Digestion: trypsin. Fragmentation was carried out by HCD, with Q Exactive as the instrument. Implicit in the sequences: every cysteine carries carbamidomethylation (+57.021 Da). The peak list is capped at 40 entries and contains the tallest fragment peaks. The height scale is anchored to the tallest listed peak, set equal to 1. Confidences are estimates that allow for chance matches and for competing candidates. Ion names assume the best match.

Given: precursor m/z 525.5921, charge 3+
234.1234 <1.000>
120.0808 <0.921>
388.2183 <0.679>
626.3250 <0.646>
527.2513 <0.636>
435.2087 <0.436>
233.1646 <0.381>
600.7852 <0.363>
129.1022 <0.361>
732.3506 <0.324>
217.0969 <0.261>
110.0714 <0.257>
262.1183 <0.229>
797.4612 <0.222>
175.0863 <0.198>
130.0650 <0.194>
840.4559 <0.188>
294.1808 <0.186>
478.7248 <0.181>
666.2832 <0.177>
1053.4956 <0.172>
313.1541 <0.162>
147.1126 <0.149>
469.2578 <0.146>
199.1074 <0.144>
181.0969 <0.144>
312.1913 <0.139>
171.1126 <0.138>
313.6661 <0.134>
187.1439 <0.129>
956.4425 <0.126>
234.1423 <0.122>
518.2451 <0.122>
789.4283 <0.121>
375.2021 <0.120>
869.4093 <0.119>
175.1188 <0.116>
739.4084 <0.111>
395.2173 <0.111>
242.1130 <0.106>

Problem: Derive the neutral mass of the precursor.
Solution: 1573.754 Da, which is the difference m/z − 1.00728 multiplied by 3.

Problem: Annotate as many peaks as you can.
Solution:
mz,ion
147.1126,y1+ +K
234.1423,y2+ +S
388.2183,y4+ +PG
732.3506,y8+
869.4093,y9+ +H
435.2087,y9++
956.4425,y10+ +S
478.7248,y10++
1053.4956,y11+ +P
527.2513,y11++
600.7852,y12++ +F
262.1183,b2+ +NF
375.2021,b3+ +I
129.1022,y1-H2O+
518.2451,y11-H2O++
234.1234,a2+
242.1130,internal PGS
110.0714,Imm-H
120.0808,Imm-F

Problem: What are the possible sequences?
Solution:
1) NFIFPSHGSAEPGSK (confidence 99%)

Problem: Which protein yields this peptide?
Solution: Nicotinate-nucleotide--dimethylbenzimidazole phosphoribosyltransferase (cobT, A3DF00, Acetivibrio thermocellus), residues 281 to 295.

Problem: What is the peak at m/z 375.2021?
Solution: mz=375.2021; ion=b3+; description=the first 3 residues (NFI), charge 1+

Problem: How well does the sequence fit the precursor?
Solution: theoretical_mz=525.5914; error=+1.2 ppm.